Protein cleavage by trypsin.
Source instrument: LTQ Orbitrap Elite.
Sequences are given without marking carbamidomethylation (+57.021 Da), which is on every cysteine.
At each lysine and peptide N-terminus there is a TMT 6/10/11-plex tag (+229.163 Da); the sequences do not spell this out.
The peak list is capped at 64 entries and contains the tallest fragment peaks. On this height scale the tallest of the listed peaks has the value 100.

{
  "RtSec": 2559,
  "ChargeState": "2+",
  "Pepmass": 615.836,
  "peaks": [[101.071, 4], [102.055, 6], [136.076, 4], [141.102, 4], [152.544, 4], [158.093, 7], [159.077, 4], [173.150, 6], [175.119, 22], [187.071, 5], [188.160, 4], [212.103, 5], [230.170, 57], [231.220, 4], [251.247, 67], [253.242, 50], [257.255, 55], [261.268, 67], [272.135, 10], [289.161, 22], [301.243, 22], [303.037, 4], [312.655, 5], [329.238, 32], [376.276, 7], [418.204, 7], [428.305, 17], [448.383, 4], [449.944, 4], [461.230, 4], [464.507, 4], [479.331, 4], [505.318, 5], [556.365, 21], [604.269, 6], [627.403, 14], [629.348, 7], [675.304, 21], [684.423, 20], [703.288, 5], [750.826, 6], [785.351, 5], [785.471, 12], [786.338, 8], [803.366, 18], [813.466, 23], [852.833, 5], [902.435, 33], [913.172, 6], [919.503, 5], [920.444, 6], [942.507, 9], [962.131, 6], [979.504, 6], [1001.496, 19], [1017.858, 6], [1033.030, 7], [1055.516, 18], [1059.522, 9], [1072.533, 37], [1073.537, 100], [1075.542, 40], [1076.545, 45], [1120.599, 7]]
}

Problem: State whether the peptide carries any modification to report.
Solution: None to report.

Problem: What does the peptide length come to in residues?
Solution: 9 residues in total.

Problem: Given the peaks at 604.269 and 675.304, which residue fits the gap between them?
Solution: The gap comes to 71.035. The residue that fits is alanine (A), residue mass 71.037.

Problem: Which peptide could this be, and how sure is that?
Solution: VVQAGEENR
Match confidence: 99%

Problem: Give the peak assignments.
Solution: 230.170: whole tag, 902.435: y8, 329.238: b1, 813.466: b6, 175.119: y1, 301.243: a1, 289.161: y2, 675.304: y6, 556.365: b3, 684.423: b5, 803.366: y7, 428.305: b2, 627.403: b4, 785.471: a6, 272.135: y2-17, 942.507: b7, 786.338: y7-17, 418.204: y3, 158.093: y1-17, 102.055: imm E, 604.269: y5, 785.351: y7-18, 101.071: imm Q